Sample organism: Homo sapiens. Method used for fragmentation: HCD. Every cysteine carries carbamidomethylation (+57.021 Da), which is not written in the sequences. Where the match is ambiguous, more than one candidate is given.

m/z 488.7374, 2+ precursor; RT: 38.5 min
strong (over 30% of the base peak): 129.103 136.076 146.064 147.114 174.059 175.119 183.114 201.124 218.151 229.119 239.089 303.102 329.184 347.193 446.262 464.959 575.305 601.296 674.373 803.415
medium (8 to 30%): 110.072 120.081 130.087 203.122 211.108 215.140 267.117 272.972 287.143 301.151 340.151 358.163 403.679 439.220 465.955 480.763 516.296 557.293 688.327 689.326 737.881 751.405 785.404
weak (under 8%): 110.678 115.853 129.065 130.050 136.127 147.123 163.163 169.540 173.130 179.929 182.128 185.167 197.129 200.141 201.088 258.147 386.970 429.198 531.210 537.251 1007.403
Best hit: [+42.0106]-MEVEVEAK (high)
Calculated mass: 975.4583 Da
Error: +2.0 ppm
Bond coverage: 7 of 7
Organism: Homo sapiens
Neutral mass: 975.460 Da
Assigned peaks:
- y1-H2O, 129.103
- y1-NH3, 130.087
- a1, 146.064
- y1, 147.114
- b1, 174.059
- y2-H2O, 200.141
- int(EA), 201.088
- y2-NH3, 201.124
- int(EV-H2O), 211.108
- y2, 218.151
- int(EV), 229.119
- b2, 303.102
- y3-H2O, 329.184
- int(EVE-H2O), 340.151
- y3, 347.193
- int(EVE), 358.163
- int(EVEA), 429.198
- y4, 446.262
- b4, 531.210
- y5-H2O, 557.293
- y5, 575.305
- y6, 674.373
- y7-H2O, 785.404
- y7, 803.415